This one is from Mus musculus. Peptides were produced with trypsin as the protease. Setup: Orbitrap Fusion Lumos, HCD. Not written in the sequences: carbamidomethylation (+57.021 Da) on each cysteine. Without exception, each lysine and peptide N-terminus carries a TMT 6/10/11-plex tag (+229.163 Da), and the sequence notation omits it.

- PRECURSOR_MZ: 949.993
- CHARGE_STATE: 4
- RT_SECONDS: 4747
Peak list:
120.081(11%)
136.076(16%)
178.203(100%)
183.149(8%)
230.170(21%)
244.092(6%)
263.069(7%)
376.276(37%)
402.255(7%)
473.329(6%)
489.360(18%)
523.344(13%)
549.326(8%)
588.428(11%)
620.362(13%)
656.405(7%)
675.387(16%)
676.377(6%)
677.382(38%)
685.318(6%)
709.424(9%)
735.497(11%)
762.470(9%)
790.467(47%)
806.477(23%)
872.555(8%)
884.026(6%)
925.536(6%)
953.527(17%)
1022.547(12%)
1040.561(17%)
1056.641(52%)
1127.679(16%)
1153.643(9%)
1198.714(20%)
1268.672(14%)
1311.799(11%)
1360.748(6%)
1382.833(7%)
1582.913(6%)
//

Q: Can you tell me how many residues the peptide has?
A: 32 amino acid residues.

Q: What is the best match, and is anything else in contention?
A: ATFAGLYSLDM[+15.9949]GEEGDQAIAEALAAPSHFVLK
Chance of being right: 0.99

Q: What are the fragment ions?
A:
120.08	imm F
136.08	imm Y
230.17	tag ion
244.09	int. DQ
263.07	int. DM[+15.9949]
376.28	y1
402.26	b2
489.36	y2
549.33	b3
588.43	y3
620.36	b4
656.41	y10²⁺
677.38	b5
735.50	y4
762.47	a6
790.47	b6
872.56	y5
884.03	y15²⁺
925.54	a7
953.53	b7
1022.55	b8-H2O
1040.56	b8
1056.64	y7
1127.68	y8
1153.64	b9
1198.71	y9
1268.67	b10
1311.80	y10
1382.83	y11
1582.91	y13

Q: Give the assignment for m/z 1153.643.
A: Ion: b9. m/z: 1153.643. Corresponds to the first 9 residues (ATFAGLYSL), charge 1+.